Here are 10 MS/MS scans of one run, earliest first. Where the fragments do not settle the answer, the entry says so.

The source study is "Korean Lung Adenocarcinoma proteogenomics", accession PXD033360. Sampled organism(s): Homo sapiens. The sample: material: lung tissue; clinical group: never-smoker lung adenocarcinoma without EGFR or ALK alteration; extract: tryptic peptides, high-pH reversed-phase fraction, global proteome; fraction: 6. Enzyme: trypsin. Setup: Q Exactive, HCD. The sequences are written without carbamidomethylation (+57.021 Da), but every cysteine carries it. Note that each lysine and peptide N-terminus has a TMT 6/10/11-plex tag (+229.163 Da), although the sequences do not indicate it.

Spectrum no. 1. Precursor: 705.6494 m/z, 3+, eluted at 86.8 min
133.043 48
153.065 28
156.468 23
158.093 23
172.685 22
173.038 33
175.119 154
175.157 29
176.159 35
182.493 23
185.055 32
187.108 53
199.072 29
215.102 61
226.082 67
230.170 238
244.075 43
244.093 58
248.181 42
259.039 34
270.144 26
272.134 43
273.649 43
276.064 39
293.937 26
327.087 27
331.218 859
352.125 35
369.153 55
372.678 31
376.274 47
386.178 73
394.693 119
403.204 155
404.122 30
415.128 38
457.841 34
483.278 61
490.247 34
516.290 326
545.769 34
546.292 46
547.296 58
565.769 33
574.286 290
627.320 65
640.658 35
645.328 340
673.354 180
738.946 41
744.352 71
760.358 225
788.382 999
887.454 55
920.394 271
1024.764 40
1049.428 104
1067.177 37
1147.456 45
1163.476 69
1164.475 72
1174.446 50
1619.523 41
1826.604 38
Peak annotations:
133.04 immonium C(cam)
158.09 y1-NH3
175.12 y1
230.17 whole tag
272.13 y2-NH3
386.18 y3-NH3
403.20 y3
404.12 internal-NEC
516.29 y4
574.29 b3-CH4SO
627.32 y5-H2O
645.33 y5
673.35 b4-CH4SO
760.36 y6
788.38 b5-CH4SO
887.45 b6-CH4SO
920.39 y7
1049.43 y8
1163.48 y9
1164.48 y9 M+1
Interpretation: M[Oxidation]TCVDVNECDELNNR selected as M+1
P(correct): 0.90
Mods: oxidation on M1 | Monoisotopic mass: 2112.9077 Da | Intensity explained: 59% | Backbone bonds with an ion: 8 of 14 | Species: Homo sapiens

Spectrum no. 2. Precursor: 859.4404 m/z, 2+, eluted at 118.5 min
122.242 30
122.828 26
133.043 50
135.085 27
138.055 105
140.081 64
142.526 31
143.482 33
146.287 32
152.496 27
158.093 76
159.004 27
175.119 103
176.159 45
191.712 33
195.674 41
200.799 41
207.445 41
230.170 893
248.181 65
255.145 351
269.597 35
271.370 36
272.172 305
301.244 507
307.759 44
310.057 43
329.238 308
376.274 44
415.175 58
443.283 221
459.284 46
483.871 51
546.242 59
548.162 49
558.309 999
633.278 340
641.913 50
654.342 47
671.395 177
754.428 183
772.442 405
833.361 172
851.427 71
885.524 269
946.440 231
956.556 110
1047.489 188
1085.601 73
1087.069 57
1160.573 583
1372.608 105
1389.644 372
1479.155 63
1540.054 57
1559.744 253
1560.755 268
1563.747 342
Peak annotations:
133.04 immonium C(cam)
158.09 y1-NH3
175.12 y1
230.17 whole tag
255.15 y2-NH3
272.17 y2
301.24 a1
329.24 b1
415.18 y3-NH3
443.28 b2
546.24 y4
558.31 b3
633.28 y5
671.40 b4
754.43 b5-H2O
772.44 b5
833.36 y7
885.52 b6
946.44 y8
956.56 b7
1047.49 y9
1085.60 b8
1160.57 y10
1372.61 y12-NH3
1389.64 y12
Interpretation: VNDLTIAESNCPR
P(correct): 0.99
Mods: only the fixed ones | Monoisotopic mass: 1716.8668 Da | Intensity explained: 76% | Backbone bonds with an ion: 11 of 12 | Species: Homo sapiens

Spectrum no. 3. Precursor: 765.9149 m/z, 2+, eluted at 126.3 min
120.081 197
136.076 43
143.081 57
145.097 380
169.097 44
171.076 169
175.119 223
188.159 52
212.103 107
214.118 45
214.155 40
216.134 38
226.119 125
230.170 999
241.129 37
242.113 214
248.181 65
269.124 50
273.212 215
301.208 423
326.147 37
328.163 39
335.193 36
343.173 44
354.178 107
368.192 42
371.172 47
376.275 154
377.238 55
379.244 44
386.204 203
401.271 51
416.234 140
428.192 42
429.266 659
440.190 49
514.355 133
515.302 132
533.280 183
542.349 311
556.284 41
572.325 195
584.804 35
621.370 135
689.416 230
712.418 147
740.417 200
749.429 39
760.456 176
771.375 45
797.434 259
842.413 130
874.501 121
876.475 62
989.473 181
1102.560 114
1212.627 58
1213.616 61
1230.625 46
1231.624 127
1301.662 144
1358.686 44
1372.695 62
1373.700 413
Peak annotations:
120.08 immonium F
175.12 y1
230.17 whole tag
273.21 a1
301.21 b1
343.17 y3-NH3
386.20 internal-ANTV
401.27 a2
429.27 b2
440.19 y4-NH3
514.36 a3
542.35 b3
556.28 y5
689.42 b4
760.46 b5
771.38 y7
842.41 y8
874.50 b6
989.47 y9
1102.56 y10
1230.63 y11
Interpretation: AQIFANTVD[Dehydrated]NAR
P(correct): 0.90
Mods: dehydration on D9 | Monoisotopic mass: 1529.8153 Da | Intensity explained: 50% | Backbone bonds with an ion: 8 of 11 | Species: Homo sapiens

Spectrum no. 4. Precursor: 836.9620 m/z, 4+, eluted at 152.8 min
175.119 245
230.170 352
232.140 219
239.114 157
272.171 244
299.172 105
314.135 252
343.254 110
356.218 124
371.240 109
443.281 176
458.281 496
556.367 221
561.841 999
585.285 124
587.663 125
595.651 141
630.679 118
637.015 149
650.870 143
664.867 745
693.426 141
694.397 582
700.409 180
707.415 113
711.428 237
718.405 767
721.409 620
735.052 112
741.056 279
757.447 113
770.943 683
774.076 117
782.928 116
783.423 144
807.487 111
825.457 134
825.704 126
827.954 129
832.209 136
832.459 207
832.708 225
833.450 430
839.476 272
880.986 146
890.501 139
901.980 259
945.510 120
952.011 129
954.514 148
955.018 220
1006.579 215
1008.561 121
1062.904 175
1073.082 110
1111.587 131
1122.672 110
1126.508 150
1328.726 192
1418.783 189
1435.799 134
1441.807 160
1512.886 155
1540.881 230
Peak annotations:
175.12 y1
230.17 whole tag
239.11 internal-HT
272.17 y2
299.17 internal-VAQ
314.14 internal-PTD
343.25 b1
356.22 y6^2
371.24 y3
458.28 b2
561.84 y10^2
664.87 b9^2
694.40 y6-NH3
700.41 b4
711.43 y6
718.41 y13^2
721.41 b10^2
741.06 b17^3
770.94 b11^2
774.08 b18^3
782.93 y14^2
783.42 y14^2 M+1
807.49 y7-NH3
832.21 precursor-NH3^4
832.46 precursor-NH3^4 M+1
832.71 precursor-NH3^4 M+2
833.45 y15^2
839.48 b12^2
880.99 b13-H2O^2
901.98 y16^2
945.51 b14-H2O^2
954.51 b14^2
955.02 b14^2 M+1
1006.58 y9-NH3
1122.67 y10
1328.73 b9
1418.78 y13-NH3
1435.80 y13
1441.81 b10
1512.89 a11
1540.88 b11
Interpretation: LDLERETIELVHTEPTDVAQLPSRVPR selected as M+2
P(correct): 0.99
Mods: only the fixed ones | Monoisotopic mass: 3341.8146 Da | Intensity explained: 78% | Backbone bonds with an ion: 15 of 26 | Species: Homo sapiens

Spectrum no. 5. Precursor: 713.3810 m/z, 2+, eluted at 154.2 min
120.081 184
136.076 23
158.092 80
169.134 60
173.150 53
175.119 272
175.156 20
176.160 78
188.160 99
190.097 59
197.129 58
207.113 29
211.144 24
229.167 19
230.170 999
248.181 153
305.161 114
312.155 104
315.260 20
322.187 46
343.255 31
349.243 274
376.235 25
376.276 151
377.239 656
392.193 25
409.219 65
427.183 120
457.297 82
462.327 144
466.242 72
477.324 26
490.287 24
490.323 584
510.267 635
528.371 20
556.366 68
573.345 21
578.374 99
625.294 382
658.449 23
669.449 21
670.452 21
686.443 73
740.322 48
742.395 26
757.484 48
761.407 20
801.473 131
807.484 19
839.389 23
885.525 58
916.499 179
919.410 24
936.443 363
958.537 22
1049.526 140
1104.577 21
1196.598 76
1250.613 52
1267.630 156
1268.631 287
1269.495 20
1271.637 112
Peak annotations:
120.08 immonium F
158.09 y1-NH3
169.13 internal-PV-CO
175.12 y1
197.13 internal-PV
211.14 internal-LP
230.17 whole tag
305.16 y2-NH3
312.16 internal-PVD
322.19 y2
349.24 a1
377.24 b1
392.19 y3-NH3
409.22 y3
427.18 internal-PVDD
462.33 a2
490.32 b2
510.27 y4
625.29 y5
658.45 a4
686.44 b4
740.32 y6
801.47 b5
839.39 y7
916.50 b6
919.41 y8-NH3
936.44 y8
1049.53 y9
1104.58 b8
Interpretation: FLPVDDTSFR
P(correct): 0.99
Mods: only the fixed ones | Monoisotopic mass: 1424.7503 Da | Intensity explained: 73% | Backbone bonds with an ion: 9 of 9 | Species: Homo sapiens

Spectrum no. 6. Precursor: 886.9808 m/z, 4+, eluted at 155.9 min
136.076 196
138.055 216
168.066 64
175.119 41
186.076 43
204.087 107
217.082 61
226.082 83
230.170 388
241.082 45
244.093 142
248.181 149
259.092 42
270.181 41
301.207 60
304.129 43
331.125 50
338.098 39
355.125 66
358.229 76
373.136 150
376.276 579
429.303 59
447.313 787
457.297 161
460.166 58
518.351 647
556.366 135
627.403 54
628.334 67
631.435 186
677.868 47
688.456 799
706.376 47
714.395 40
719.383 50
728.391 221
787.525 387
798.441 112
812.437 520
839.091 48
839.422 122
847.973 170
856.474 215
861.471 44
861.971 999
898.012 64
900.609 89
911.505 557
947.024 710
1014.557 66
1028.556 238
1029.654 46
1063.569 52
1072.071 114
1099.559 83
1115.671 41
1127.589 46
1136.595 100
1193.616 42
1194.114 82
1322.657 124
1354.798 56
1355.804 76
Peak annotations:
136.08 immonium Y
217.08 internal-SE
230.17 whole tag
241.08 internal-EE-H2O
244.09 internal-DAG
259.09 internal-EE
270.18 internal-VVA
301.21 b1
358.23 b2
376.28 y1
429.30 a3
447.31 y2
457.30 b3
518.35 y3
556.37 b4
627.40 b5
628.33 b11^2
631.44 y4
677.87 b12^2
688.46 y5
719.38 b13-H2O^2
728.39 b13^2
787.53 y6
812.44 b15^2
856.47 b7
861.97 b16^2
900.61 y7
911.51 b17^2
947.02 b18^2
1028.56 b19^2
1029.65 y8
1072.07 b20^2
1099.56 b10
1127.59 b21-H2O^2
1136.60 b21^2
1194.11 b22^2
Interpretation: AGVVANDAGDRVTPAVVAYSEN[Deamidated]EEIVGLAAK
P(correct): 0.80
Also possible: AGVVANDAGDRVTPAVVAYSENEEIVGLAAK selected as M+1, 0.10
A deamidated peptide is hard to tell from a heavier isotope of the unmodified one.
Species: Homo sapiens

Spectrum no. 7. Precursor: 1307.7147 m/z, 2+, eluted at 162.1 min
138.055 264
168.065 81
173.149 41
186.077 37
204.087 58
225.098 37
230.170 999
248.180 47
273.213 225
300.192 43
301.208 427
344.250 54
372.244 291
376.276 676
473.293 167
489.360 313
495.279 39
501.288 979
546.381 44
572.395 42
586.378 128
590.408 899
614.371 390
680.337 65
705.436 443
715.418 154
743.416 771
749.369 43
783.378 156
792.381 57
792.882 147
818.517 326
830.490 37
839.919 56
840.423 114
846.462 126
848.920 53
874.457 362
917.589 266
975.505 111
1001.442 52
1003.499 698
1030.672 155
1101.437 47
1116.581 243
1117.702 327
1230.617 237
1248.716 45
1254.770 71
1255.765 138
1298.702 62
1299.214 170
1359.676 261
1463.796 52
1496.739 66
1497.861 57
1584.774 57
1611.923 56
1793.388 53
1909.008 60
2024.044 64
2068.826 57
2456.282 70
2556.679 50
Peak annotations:
225.10 internal-HS
230.17 whole tag
273.21 a1
300.19 internal-SLV
301.21 b1
344.25 a2
372.24 b2
376.28 y1
473.29 a3
489.36 y2
501.29 b3
572.40 y3-H2O
586.38 a4
590.41 y3
614.37 b4
705.44 y4
715.42 a5
743.42 b5
783.38 b12-H2O^2
792.38 b12^2
792.88 b12^2 M+1
818.52 y5
839.92 b13-H2O^2
840.42 b13-NH3^2
846.46 a6
848.92 b13^2
874.46 b6
917.59 y6
975.51 a7
1003.50 b7
1030.67 y7
1116.58 b8
1117.70 y8
1230.62 b9
1254.77 y9
1255.77 y9 M+1
1298.70 precursor-NH3^2
1299.21 precursor-NH3^2 M+1
1359.68 b10
1496.74 b11
1497.86 y11
1909.01 b15
2024.04 b16
Interpretation: AAELEMELNEHSLVIDTLK selected as M+1
P(correct): 0.99
Mods: only the fixed ones | Monoisotopic mass: 2612.4137 Da | Intensity explained: 90% | Backbone bonds with an ion: 18 of 18 | Species: Homo sapiens

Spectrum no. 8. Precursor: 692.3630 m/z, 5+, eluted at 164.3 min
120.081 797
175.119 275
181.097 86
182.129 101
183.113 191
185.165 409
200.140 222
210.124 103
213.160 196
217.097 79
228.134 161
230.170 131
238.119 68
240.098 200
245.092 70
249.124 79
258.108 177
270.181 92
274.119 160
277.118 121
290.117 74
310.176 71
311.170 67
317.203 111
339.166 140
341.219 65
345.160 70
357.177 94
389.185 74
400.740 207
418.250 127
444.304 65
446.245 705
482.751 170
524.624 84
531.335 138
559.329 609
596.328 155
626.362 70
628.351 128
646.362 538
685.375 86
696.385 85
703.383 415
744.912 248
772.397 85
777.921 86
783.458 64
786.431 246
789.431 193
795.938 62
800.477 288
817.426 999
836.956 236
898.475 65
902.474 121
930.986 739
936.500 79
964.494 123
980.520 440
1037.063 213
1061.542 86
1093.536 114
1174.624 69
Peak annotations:
120.08 immonium F
175.12 y1
185.17 internal-VI-CO
200.14 internal-QV-CO
213.16 internal-VI
228.13 internal-QV
230.17 whole tag
240.10 internal-EQ-H2O
249.12 internal-FE-CO
258.11 internal-EQ
270.18 internal-IVG
277.12 internal-FE
317.20 b1
339.17 internal-EQV-H2O
341.22 internal-QVI
357.18 internal-EQV
400.74 y6^2
418.25 a2
444.30 y3
446.25 b2
531.34 a3
559.33 b3
596.33 y9^2
628.35 b4-H2O
646.36 b4
685.38 b5-H2O
696.39 y11^2
703.38 b5
744.91 y12^2
786.43 y13-H2O^2
789.43 a6
800.48 y6
817.43 b6
898.48 y7-NH3
936.50 a7
964.49 b7
1061.54 y8-NH3
1093.54 b8
1174.62 y9-NH3
Interpretation: SELSGNFEQVIVGMM[Oxidation]TPTVLYDVQELRR selected as M+1
P(correct): 0.50
Also possible: SELSGNFEQVIVGM[Oxidation]MTPTVLYDVQELRR selected as M+1, 0.50
Positional isomers that this scan does not fully resolve.
Species: Homo sapiens

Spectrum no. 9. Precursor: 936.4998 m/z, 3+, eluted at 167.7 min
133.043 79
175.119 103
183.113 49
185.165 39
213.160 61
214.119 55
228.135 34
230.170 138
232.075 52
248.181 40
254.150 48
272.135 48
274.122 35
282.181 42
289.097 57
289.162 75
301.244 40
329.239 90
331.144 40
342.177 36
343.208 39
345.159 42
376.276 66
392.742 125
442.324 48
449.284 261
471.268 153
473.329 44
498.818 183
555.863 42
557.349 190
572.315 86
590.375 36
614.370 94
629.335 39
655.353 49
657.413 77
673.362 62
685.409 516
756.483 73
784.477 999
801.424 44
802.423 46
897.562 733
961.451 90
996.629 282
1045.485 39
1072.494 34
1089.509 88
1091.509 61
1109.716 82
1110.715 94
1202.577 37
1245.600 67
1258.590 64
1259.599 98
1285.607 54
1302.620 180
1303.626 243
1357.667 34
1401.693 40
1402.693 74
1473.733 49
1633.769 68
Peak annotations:
133.04 immonium C(cam)
175.12 y1
185.17 internal-VL-CO
213.16 internal-VL
214.12 internal-VN
228.14 internal-VQ
230.17 whole tag
232.08 internal-CA
272.14 y2-NH3
274.12 internal-LC
289.10 internal-QC
289.16 y2
301.24 a1
329.24 b1
331.14 internal-CAV
342.18 internal-GGVQ
345.16 internal-LCA
442.32 b2
471.27 y4-H2O
557.35 b3
572.32 y5-CH4SO
614.37 b4
657.41 a5
673.36 y6-CH4SO
685.41 b5
756.48 a6
784.48 b6
801.42 y7-CH4SO
802.42 y7-CH4SO M+1
897.56 b7
961.45 y8-CH4SO
996.63 b8
1089.51 y9-CH4SO
1109.72 b9
1110.72 b9 M+1
1245.60 y11-CH4SO
1302.62 y12-CH4SO
1303.63 y12-CH4SO M+1
1401.69 y13-CH4SO
1402.69 y13-CH4SO M+1
Interpretation: VLDGAVLVLCAVGGVQCQTM[Oxidation]TVNR selected as M+2
P(correct): 0.90
Mods: oxidation on M20 | Monoisotopic mass: 2804.4550 Da | Intensity explained: 77% | Backbone bonds with an ion: 11 of 23 | Species: Homo sapiens

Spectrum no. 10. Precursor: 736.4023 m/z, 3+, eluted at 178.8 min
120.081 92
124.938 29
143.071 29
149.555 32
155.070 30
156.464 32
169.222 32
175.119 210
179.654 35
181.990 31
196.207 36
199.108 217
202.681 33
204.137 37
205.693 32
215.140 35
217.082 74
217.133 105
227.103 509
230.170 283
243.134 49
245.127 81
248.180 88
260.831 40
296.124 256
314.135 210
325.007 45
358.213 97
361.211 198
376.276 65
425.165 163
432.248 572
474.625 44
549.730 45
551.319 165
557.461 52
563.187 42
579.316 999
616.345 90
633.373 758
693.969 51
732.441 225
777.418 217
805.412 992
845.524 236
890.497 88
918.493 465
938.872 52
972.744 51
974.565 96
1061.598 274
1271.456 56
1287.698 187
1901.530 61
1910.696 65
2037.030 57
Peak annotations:
120.08 immonium F
175.12 y1
199.11 internal-PE-CO
215.14 internal-LT
217.08 internal-ES
217.13 internal-FP-CO
227.10 internal-PE
230.17 whole tag
243.13 internal-EL
245.13 internal-FP
296.12 internal-PES-H2O
314.14 internal-PES
358.21 y6-NH3^2
361.21 b1
432.25 b2
551.32 a3
579.32 b3
616.35 y5-NH3
633.37 y5
732.44 y6
777.42 a5
805.41 b5
845.52 y7
890.50 a6
918.49 b6
974.57 y8
1061.60 y9
1287.70 y11
Interpretation: MAFPELPESELVPFLTR selected as M+2
P(correct): 0.99
Mods: only the fixed ones | Monoisotopic mass: 2204.1754 Da | Intensity explained: 85% | Backbone bonds with an ion: 11 of 16 | Species: Homo sapiens